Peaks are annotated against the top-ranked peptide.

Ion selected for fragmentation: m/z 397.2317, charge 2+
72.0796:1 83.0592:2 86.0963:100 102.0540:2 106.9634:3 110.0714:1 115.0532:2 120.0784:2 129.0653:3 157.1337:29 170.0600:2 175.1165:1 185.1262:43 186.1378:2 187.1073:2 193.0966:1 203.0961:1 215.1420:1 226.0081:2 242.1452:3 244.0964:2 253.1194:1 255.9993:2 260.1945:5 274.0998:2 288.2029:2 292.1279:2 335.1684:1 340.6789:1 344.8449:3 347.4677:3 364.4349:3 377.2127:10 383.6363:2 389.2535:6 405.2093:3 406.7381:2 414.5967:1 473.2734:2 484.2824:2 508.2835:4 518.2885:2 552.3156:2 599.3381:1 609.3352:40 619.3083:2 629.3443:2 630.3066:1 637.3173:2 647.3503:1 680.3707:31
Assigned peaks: 175.1165 is y(1) | 389.2535 is y(3) | 552.3156 is y(4) | 609.3352 is y(5) | 680.3707 is y(6) | 185.1262 is b(2) | 242.1452 is b(3) | 405.2093 is b(4) | 518.2885 is b(5) | 157.1337 is a(2) | 377.2127 is a(4) | 129.0653 is int. AG | 292.1279 is int. AGY | 86.0963 is imm. L/I
Putative IDs:
1) IAGYITR (prob. 99%)
Mods: none | Chemical formula: C36H60N10O10 | Backbone bonds with an ion: 6 of 6 | Source protein: Small ribosomal subunit protein eS17 (rps17E, I3R7F4) | Residues: 49-55 | Taxon: Haloferax mediterranei | Order not shown by the fragments: none

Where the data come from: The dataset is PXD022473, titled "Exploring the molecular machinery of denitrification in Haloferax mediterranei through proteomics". Species of origin: Haloferax mediterranei ATCC 33500. Experimental condition: strain: R-4 (ATCC 33500); material: membrane fraction (detergent micelles); genotype: wild type; treatment: anaerobic with 50 mM nitrate (denitrifying); time: 6 days anaerobic incubation; medium: 20% salt water with 0.5% yeast extract; extract: Triton X-100 solubilised membrane proteins; method: reversed-phase peptide LC, positive ESI QTOF, Auto MS/MS. The proteins had been digested by trypsin. The peptide ions were fragmented by CID.